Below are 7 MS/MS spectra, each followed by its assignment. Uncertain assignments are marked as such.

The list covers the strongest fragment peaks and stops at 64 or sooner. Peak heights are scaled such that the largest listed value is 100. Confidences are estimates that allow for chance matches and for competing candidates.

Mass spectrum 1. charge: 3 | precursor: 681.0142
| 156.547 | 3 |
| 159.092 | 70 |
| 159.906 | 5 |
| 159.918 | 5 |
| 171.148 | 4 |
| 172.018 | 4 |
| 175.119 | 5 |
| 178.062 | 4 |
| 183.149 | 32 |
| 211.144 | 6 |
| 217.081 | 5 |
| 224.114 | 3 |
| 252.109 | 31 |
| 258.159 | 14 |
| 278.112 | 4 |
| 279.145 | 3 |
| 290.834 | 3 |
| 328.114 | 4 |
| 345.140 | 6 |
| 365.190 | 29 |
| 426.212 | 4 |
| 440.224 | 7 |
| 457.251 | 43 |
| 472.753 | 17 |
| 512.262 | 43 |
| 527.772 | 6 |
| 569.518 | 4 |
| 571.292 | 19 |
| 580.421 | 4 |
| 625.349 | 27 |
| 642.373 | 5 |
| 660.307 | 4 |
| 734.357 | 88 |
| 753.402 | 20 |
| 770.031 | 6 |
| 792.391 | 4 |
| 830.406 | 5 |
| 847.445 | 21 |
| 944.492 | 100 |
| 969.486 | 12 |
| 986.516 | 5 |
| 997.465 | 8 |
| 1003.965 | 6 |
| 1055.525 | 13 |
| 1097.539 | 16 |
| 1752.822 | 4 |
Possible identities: {"(+57.02)-GHLFLQTDQPIYNPGQR": 0.55, "GH(+57.02)LFLQTDQPIYNPGQR": 0.15}
Assignments for the first candidate: {"y8": 944.492, "y6": 734.357, "y4": 457.251, "b4": 512.262, "int PI-28": 183.149, "b2": 252.109, "b3": 365.190, "b5": 625.349, "y7": 847.445, "b6": 753.402, "y5": 571.292, "y8^2": 472.753, "b9": 1097.539, "y9-17": 1055.525, "b8": 969.486, "y4-17": 440.224, "int QTD": 345.140, "int PI": 211.144, "y1": 175.119, "int TD": 217.081, "y7-17": 830.406, "int YN": 278.112, "a2": 224.114}

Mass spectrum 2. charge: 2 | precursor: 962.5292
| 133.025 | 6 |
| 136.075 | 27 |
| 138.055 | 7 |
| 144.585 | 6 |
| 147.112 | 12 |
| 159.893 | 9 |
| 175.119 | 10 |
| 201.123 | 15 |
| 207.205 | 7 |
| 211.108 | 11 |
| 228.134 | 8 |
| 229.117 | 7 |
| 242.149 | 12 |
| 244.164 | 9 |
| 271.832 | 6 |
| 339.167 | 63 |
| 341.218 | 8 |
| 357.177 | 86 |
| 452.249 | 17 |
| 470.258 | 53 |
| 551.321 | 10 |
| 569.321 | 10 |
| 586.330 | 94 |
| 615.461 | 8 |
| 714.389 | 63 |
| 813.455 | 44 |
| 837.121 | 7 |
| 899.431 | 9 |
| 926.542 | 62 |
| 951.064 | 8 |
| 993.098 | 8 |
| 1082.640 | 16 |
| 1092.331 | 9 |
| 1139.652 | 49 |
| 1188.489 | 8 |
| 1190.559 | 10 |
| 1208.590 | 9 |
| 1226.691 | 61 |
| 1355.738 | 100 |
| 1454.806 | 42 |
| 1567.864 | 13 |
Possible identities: unidentified

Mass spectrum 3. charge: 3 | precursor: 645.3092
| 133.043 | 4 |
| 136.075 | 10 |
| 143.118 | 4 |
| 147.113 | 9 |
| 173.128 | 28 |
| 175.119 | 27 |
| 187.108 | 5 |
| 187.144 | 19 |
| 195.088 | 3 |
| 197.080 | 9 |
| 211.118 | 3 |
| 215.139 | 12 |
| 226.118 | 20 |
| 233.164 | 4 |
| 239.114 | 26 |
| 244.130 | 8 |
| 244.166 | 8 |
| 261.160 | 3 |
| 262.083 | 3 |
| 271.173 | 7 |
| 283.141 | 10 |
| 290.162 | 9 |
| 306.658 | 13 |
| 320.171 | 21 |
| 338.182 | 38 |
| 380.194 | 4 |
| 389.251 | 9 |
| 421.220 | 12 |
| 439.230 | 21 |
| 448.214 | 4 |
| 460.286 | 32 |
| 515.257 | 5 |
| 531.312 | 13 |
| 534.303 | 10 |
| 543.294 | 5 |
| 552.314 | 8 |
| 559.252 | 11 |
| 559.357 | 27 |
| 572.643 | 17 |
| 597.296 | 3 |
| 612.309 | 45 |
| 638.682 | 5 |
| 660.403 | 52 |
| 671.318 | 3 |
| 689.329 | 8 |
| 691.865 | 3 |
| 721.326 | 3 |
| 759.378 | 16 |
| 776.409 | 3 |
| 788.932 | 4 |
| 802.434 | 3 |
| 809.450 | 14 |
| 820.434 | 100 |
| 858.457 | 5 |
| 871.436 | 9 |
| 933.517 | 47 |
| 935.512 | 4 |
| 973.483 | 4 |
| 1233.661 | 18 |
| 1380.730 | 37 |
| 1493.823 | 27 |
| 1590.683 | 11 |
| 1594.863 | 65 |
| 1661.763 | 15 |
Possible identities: {"GSVGSEPQAFDVFPENPR as its M+1 isotope": 0.90}
Mods: none; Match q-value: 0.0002
Assignments: {"y5": 612.309, "y1": 175.119, "b3-18": 226.118, "y6": 759.378, "b16": 1661.763, "y5^2": 306.658, "y7-17^2": 421.220, "b4-18": 283.141, "b3": 244.130, "y7": 858.457, "y4": 515.257, "y6^2": 380.194, "y8": 973.483}

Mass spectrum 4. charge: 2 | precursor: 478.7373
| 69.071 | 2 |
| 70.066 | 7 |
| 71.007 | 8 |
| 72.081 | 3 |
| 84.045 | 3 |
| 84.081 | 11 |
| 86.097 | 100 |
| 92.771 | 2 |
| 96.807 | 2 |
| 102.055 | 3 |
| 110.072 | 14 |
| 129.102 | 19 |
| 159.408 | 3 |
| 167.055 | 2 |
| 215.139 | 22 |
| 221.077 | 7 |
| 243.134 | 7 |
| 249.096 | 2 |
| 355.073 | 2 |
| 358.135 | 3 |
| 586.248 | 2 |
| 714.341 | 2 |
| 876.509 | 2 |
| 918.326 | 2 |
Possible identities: {"IEKVEHSD": 0.60}
Assignments: {"immonium L/I": 86.097, "a2": 215.139, "immonium H": 110.072, "immonium K-17": 84.081, "y2": 221.077, "b2": 243.134, "immonium E-18": 84.045, "immonium V": 72.081, "y3": 358.135, "immonium E": 102.055, "y6": 714.341, "y5": 586.248}

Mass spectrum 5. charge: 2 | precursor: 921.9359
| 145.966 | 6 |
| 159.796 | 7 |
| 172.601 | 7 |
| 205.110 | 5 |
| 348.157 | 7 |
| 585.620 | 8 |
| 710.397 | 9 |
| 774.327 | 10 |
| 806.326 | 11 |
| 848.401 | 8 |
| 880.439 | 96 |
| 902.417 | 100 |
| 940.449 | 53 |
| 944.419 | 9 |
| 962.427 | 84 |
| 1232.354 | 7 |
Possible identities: not identified

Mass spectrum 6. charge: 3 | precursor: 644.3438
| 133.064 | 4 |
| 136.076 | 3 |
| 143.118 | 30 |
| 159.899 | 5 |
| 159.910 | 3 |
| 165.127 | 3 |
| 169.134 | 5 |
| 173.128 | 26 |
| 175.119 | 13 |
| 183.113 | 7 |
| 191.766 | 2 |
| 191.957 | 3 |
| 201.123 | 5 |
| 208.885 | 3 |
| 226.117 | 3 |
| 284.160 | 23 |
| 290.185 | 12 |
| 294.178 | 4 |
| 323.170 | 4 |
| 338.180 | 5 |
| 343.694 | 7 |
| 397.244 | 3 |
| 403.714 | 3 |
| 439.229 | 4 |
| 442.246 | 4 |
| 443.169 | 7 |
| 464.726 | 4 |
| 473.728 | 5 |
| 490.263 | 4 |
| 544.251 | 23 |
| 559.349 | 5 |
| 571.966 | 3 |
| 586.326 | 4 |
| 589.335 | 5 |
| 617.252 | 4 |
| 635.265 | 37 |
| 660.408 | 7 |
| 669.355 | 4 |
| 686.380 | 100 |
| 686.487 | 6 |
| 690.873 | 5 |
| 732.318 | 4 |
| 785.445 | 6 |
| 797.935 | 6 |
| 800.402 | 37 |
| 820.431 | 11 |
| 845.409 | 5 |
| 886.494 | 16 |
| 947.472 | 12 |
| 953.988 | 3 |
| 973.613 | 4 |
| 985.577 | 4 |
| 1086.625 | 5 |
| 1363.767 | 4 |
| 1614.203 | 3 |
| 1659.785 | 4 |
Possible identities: {"(+57.02)-LFDSDPITVTVPVEVSR": 0.70}
Assignments: {"y6": 686.380, "b5": 635.265, "a1": 143.118, "int TV-28": 173.128, "y8": 886.494, "y1": 175.119, "a2": 290.185, "int TV-18": 183.113, "y6^2": 343.694, "y7": 785.445, "y10": 1086.625, "int TV": 201.123, "b7": 845.409, "y5": 589.335, "b5-18": 617.252, "y6-17": 669.355, "b6": 732.318, "y4": 490.263, "y9": 985.577, "int VTVP": 397.244}

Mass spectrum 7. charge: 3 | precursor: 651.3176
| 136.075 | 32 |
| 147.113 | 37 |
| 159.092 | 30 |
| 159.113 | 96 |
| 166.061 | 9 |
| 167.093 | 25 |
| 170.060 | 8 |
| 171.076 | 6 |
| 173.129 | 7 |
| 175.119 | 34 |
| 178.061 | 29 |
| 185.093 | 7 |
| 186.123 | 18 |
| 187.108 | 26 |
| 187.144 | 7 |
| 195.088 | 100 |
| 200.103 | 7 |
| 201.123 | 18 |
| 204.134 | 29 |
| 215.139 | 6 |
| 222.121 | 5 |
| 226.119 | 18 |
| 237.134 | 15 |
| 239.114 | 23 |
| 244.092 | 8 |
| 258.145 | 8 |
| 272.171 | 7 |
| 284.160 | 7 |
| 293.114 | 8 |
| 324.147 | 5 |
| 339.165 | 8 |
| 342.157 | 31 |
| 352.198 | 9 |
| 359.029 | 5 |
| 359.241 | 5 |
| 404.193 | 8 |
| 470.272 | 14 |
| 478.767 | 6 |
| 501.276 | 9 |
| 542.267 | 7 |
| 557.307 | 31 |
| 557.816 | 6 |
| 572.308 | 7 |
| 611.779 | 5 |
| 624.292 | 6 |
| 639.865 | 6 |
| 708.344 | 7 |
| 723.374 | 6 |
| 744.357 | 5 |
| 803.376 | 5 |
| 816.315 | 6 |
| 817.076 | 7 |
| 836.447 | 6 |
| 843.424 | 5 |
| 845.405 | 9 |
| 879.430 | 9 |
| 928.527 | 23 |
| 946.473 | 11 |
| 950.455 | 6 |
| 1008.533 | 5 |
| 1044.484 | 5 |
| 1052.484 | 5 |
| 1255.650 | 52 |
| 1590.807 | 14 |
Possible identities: {"GHFTEEDKATITSLW(+31.99)GK": 0.90}
Mods: dioxidation on W15; Mass error: -0.7 ppm; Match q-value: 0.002
Assignments: {"b2": 195.088, "y1": 147.113, "b3": 342.157, "immonium W": 159.092, "y2": 204.134, "y2-17": 187.108, "a2": 167.093, "y2-18": 186.123, "y15^2": 879.430, "y3-18": 404.193, "y7": 836.447, "b7": 816.315, "y6": 723.374, "b3-18": 324.147, "y9": 1008.533}

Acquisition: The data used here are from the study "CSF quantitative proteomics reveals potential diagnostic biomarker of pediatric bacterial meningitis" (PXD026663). Derived from Homo sapiens. Protease: trypsin. Tandem mass spectra were obtained on Q Exactive. The software merged each recognised isotope cluster into one peak at charge 1.